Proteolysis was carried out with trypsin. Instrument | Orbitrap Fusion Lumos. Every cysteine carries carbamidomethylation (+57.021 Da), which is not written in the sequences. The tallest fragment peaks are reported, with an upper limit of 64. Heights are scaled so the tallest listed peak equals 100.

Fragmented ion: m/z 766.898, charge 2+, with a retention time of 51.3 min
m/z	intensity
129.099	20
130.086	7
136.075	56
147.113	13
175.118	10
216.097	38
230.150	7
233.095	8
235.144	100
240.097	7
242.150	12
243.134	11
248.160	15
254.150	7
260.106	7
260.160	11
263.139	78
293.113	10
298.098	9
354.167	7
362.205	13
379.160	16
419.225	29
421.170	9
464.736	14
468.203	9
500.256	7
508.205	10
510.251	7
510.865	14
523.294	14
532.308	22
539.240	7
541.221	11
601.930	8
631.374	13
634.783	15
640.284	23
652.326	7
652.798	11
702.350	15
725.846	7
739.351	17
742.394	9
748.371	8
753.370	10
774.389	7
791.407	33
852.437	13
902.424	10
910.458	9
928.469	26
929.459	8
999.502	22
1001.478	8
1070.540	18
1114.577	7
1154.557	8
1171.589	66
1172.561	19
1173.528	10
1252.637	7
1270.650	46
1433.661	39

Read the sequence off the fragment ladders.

For the precursor at m/z 766.898 in charge state 2+, the neutral mass is 1531.781 Da.

We read the y series from the C-terminus, starting from water plus a proton (19.018):
y1 147.113: +128.095 = K
y2 248.160: +101.047 = T
y4 419.225: +171.065 = a gap (could be G + N, in either order)
y5 532.308: +113.083 = L/I
y6 631.374: +99.066 = V
y7 791.407: +160.033 = C(+57.02)
y8 928.469: +137.062 = H
y9 999.502: +71.033 = A
y10 1070.540: +71.038 = A
y12 1270.650: +200.110 = a gap (could be L/I + S, or T + V, in either order)
Delta (MH+ - last y): 262.14 = a gap (could be V + Y, in either order)

With a proton (1.007) as the starting point, the b ladder from the N-terminus reads:
b2 263.139: +262.132 = a gap (could be V + Y, in either order)
b3 362.205: +99.066 = V
b 742.394: +380.189 = an unassigned stretch
b 902.424: +160.030 = C(+57.02)
b 1001.478: +99.054 = V
b 1114.577: +113.099 = L/I
b 1171.589: +57.012 = G
Gap from the last b ion to MH+ - H2O: 343.19 = an unassigned stretch

b 362.205 plus y 1070.540 differs from the neutral mass plus two protons by 101.05 = T
b 1171.589 plus y 248.160 differs from the neutral mass plus two protons by 114.05 = N

These steps get as far as <gap 262.132>VTAAHCVLGNTK, leaving the gaps open. L is written for L/I.

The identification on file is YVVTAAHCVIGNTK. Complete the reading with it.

YV weighs 262.132, for the gap of 262.132.
Peptide mass: 1531.782 Da (calculated).

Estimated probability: 0.99
Assigned peaks: y1-NH3 130.086; imm Y 136.075; y1 147.113; NT internal 216.097; y2-H2O 230.150; a2 235.144; y2 248.160; CV internal 260.106; b2 263.139; HC internal 298.098; b3 362.205; y4 419.225; y8(2+) 464.736; AHCV internal 468.203; y9(2+) 500.256; HCVI internal 510.251; y5 532.308; y6 631.374; b7 742.394; y7-NH3 774.389; y7 791.407; b8 902.424; y8-H2O 910.458; y8 928.469; y9 999.502; b9 1001.478; y10 1070.540; b10 1114.577; y11-NH3 1154.557; b11 1171.589; y12-H2O 1252.637; y12 1270.650